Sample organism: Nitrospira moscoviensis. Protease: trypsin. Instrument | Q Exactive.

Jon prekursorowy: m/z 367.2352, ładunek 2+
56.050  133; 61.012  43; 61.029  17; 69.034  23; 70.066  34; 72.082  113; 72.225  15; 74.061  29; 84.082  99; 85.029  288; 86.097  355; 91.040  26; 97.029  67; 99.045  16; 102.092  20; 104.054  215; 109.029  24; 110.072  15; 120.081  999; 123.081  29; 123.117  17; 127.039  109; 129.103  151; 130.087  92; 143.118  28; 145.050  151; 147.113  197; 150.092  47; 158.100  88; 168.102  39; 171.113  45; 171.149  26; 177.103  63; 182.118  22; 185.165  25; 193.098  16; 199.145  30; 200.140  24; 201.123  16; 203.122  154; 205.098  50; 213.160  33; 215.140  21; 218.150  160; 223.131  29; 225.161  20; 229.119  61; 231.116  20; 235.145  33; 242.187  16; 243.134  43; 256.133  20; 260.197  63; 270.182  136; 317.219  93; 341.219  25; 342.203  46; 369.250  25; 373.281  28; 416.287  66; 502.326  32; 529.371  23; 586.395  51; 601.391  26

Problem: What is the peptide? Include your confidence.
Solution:
1. FGIVVAK, near certain, 99%

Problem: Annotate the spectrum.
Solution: immonium V 72.082, immonium K-NH3 84.082, immonium L/I 86.097, immonium F 120.081, y1-H2O 129.103, y1-NH3 130.087, internal GI-CO 143.118, y1 147.113, internal GI 171.113, internal VV-CO 171.149, a2 177.103, internal IV-CO 185.165, internal VV 199.145, y2-H2O 200.140, y2-NH3 201.123, b2 205.098, internal IV 213.160, y2 218.150, internal GIV 270.182, y3 317.219, internal GIVV 369.250, y4 416.287, y5 529.371, y6 586.395

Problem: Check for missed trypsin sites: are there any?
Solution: The peptide contains none.

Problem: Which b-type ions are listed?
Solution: b2.

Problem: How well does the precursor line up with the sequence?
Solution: Computed m/z 367.2340, giving +3.3 ppm error.

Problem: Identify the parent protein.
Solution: 6,7-dimethyl-8-ribityllumazine synthase (ribE, A0A0K2G9T0), residues 15 to 21.